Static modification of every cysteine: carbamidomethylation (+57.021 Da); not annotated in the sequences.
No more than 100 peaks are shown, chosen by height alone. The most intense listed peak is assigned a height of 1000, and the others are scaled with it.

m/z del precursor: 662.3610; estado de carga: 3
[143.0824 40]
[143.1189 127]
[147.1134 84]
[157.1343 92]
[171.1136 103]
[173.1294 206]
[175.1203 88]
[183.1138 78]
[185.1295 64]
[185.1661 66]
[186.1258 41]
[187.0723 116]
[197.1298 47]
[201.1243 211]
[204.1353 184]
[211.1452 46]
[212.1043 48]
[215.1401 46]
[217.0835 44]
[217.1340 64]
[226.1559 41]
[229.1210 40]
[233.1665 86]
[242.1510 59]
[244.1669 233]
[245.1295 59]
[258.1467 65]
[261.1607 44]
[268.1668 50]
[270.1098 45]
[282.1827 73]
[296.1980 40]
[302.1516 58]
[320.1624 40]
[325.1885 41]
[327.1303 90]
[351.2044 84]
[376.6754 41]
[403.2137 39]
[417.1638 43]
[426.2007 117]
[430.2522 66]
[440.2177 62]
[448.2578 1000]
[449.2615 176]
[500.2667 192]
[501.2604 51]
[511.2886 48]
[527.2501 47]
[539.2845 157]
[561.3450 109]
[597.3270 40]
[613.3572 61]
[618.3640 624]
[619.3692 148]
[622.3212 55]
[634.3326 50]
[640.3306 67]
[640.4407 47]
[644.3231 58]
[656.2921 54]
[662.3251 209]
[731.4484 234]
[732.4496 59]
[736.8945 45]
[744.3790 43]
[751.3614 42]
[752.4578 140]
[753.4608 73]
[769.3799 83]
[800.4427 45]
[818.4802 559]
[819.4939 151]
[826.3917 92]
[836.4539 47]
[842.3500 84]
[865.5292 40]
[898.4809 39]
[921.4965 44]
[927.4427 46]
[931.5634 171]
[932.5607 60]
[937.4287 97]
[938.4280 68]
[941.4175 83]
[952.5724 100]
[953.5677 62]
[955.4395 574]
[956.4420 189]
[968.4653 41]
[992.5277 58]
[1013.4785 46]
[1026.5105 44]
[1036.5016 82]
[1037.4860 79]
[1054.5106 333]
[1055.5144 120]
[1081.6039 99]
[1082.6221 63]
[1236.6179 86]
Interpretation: LPNDVTEGEVISLGLPFGK [high, 99%]
Modifications: none
Molecular formula: C90H145N21O29
Theoretical neutral mass: 1984.0517 Da
Mass error: +4.8 ppm
Bonds covered: 17 of 18
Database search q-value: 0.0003
Organism: Equus caballus
Precursor neutral mass: 1984.061 Da
Ion assignments: 143.12 [int. LG-CO], 147.11 [y1], 171.11 [int. LG], 173.13 [int. VT-CO], 183.11 [int. VT-H2O], 186.13 [y2-H2O], 187.07 [int. EG], 201.12 [int. VT], 204.14 [y2], 211.15 [b2], 212.10 [int. PN], 217.13 [int. PF-CO], 229.12 [int. EV], 245.13 [int. PF], 258.15 [int. SLG], 268.17 [int. GLP], 302.15 [int. PFG], 325.19 [b3], 327.13 [int. PND], 351.20 [y3], 417.16 [int. TEGE], 426.20 [int. PNDV], 440.22 [b4], 448.26 [y4], 449.26 [y4 M+1], 511.29 [a5], 527.25 [int. PNDVT], 539.28 [b5], 561.35 [y5], 618.36 [y6], 619.37 [y6 M+1], 622.32 [b6-H2O], 640.33 [b6], 656.29 [int. PNDVTE], 731.45 [y7], 732.45 [y7 M+1], 751.36 [b7-H2O], 769.38 [b7], 818.48 [y8], 826.39 [b8], 927.44 [a9], 931.56 [y9], 932.56 [y9 M+1], 937.43 [b9-H2O], 938.43 [b9-H2O M+1], 955.44 [b9], 956.44 [b9 M+1], 1026.51 [a10], 1036.50 [b10-H2O], 1037.49 [b10-NH3], 1054.51 [b10], 1055.51 [b10 M+1], 1236.62 [b12-H2O]

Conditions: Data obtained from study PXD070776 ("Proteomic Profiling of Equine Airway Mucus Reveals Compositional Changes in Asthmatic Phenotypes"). The sample was sourced from Equus caballus. Recorded for this sample: material: airway mucus from bronchoalveolar lavage fluid; extract: Alcian Blue precipitated mucus pellet, FASP tryptic digest. The enzyme used for digestion was trypsin. MS2 spectra: HCD, acquired on Q Exactive HF.